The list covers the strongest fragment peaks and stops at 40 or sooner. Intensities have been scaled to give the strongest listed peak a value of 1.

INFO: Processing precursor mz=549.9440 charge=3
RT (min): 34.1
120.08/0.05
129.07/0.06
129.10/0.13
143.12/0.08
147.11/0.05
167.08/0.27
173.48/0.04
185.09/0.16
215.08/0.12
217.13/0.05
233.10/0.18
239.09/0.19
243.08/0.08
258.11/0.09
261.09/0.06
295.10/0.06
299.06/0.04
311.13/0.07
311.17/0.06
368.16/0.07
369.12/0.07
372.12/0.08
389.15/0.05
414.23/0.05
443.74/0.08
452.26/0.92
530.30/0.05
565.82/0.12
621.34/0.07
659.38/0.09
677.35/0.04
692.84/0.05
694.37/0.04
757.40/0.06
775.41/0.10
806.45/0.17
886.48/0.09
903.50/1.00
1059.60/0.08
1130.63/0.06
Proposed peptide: EMEQAGVPFERLNK [confident]
PTMs: none; Molecular formula: C71H114N20O23S; Explained intensity: 71%; Backbone bonds with an ion: 7 of 13; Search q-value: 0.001; Protein match: MBL fold metallo-hydrolase (K1I37_03415, T0CRV2); Location: 52-65; Taxon: Alicyclobacillus acidoterrestris; Measured neutral mass: 1646.810 Da; Residues whose order the peaks leave open: E1-M2, E3-Q4, G6-V7, E10-N13
Identified fragments: [(147.11, "y1"), (659.38, "y5"), (806.45, "y6"), (903.50, "y7"), (452.26, "y7^2+"), (1059.60, "y9"), (530.30, "y9^2+"), (1130.63, "y10"), (565.82, "y10^2+"), (694.37, "y12^2+"), (261.09, "b2"), (129.10, "y1-18"), (886.48, "y7-17"), (443.74, "y7-17^2+"), (621.34, "y11-17^2+"), (243.08, "b2-18"), (372.12, "b3-18"), (233.10, "a2"), (129.07, "internal AG"), (258.11, "internal EQ"), (389.15, "internal MEQ"), (757.40, "internal PFERLN"), (120.08, "F immonium")]

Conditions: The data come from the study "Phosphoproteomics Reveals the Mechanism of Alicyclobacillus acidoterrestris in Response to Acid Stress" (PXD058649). Taxonomy: Alicyclobacillus acidoterrestris. The digestion used trypsin. Mass spectrometer Q Exactive HF, fragmentation HCD.